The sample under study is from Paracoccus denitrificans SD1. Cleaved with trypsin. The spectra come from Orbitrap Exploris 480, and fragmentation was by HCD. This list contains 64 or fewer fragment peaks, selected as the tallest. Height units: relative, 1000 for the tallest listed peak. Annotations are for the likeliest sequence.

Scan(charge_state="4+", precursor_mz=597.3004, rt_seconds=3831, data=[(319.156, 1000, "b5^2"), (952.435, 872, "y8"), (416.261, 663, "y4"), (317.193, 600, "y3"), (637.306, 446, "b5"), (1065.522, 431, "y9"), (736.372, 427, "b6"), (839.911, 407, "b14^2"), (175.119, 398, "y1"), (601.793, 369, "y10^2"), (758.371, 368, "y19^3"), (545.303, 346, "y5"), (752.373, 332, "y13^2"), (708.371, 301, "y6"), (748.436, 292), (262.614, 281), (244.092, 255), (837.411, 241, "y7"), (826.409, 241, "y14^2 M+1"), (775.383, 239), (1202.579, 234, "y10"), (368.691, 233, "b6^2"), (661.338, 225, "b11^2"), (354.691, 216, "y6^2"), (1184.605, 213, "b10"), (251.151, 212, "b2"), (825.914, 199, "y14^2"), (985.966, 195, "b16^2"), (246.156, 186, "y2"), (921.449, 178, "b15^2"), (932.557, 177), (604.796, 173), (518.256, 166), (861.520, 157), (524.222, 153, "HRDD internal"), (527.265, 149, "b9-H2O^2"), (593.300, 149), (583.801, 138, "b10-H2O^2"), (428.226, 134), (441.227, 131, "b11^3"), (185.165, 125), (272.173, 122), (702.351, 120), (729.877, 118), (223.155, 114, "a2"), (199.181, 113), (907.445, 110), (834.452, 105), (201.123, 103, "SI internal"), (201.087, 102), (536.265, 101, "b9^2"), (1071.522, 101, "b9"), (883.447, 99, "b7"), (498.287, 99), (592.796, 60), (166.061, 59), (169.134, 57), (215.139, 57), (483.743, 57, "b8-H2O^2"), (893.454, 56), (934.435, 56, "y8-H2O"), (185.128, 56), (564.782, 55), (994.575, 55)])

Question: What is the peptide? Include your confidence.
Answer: IHRDDVFTSIHIDEYEVAAR, probability 0.99

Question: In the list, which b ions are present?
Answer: b2, b5, b6, b7, b9, b10, b11, b14, b15 and b16.

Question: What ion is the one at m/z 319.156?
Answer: The peak at m/z 319.156 is assigned to b5^2, which represents the first 5 residues (IHRDD), charge 2+.

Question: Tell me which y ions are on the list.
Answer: y1, y2, y3, y4, y5, y6, y7, y8, y9, y10, y13, y14 and y19.

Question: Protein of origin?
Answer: DNA-directed RNA polymerase subunit beta (rpoB, A1B015), residues 845 to 864.